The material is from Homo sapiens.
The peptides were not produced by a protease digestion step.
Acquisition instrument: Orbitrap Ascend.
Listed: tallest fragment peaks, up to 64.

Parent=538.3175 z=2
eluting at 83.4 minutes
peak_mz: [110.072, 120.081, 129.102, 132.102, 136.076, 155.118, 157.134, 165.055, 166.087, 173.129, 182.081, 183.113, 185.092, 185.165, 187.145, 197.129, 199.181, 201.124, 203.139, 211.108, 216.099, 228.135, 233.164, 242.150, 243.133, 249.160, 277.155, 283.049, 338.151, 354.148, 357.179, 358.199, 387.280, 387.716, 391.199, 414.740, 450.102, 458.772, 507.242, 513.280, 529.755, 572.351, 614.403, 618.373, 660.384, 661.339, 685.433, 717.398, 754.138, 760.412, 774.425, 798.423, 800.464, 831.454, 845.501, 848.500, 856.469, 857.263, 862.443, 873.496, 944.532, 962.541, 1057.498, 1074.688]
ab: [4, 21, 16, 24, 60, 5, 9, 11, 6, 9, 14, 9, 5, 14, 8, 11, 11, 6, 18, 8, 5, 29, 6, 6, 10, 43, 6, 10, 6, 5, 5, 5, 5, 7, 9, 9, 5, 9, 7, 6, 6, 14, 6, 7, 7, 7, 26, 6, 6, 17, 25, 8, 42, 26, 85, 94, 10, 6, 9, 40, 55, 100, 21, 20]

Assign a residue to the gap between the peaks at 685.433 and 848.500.
Spacing 163.067 -> tyrosine (Y), residue mass 163.063.

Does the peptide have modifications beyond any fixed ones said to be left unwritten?
None.

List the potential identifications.
INYLRNVAL - confident

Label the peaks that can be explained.
962.541 is y8 | 848.500 is y7 | 845.501 is a7 | 136.076 is imm. Y | 944.532 is b8 | 249.160 is int YL-28 | 873.496 is b7 | 228.135 is b2 | 685.433 is y6 | 774.425 is b6 | 132.102 is y1 | 203.139 is y2 | 572.351 is y5 | 856.469 is b7-17 | 391.199 is b3 | 211.108 is b2-17 | 660.384 is b5 | 387.716 is b6(2+) | 277.155 is int YL

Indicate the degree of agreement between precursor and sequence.
m/z calculated: 538.3166. Resulting error: +1.7 ppm.

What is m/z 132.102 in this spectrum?
That peak, m/z 132.102, is y1: the last residue (L), charge 1+.

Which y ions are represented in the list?
y1, y2, y5, y6, y7 and y8.